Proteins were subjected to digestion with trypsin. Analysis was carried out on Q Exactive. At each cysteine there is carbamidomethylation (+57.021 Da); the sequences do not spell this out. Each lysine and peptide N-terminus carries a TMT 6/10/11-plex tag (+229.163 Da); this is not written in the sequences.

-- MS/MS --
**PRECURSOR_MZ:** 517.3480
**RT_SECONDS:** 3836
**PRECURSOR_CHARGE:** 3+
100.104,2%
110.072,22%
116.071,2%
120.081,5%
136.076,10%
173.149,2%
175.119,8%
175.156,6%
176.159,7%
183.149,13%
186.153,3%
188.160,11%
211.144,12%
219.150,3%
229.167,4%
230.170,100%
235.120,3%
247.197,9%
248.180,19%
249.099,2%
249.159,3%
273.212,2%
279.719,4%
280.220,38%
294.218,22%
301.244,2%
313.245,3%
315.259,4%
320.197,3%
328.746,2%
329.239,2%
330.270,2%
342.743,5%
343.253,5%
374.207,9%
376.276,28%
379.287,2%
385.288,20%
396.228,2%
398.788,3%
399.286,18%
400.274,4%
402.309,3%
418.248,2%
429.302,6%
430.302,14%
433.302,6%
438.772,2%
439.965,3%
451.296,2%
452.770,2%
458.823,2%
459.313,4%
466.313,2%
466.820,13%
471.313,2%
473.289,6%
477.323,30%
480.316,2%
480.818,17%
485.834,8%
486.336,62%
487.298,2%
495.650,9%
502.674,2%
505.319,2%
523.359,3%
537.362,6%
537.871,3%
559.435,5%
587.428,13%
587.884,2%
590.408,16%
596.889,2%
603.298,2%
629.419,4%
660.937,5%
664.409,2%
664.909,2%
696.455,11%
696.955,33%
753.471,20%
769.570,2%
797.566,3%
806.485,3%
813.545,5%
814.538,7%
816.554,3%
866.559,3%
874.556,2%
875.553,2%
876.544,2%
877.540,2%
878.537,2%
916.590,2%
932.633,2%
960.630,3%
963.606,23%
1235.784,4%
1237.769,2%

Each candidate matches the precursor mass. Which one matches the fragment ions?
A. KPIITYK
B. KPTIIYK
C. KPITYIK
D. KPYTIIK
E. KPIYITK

E, i.e. KPIYITK. b and y ions with a match: 10 for A, 7 for B, 10 for C, 7 for D and 15 for E.

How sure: 0.99
Fragment ions:
immonium Y	136.076
intact tag	230.170
b1++	294.218
b2++	342.743
int(PIY)	374.207
y1	376.276
b3++	399.286
y2-H2O	459.313
y2	477.323
b4++	480.818
b5++	537.362
a1	559.435
b1	587.428
b6++	587.884
y3	590.408
y4	753.471
a3	769.570
b3	797.566
y5	866.559
a4	932.633
b4	960.630
y6	963.606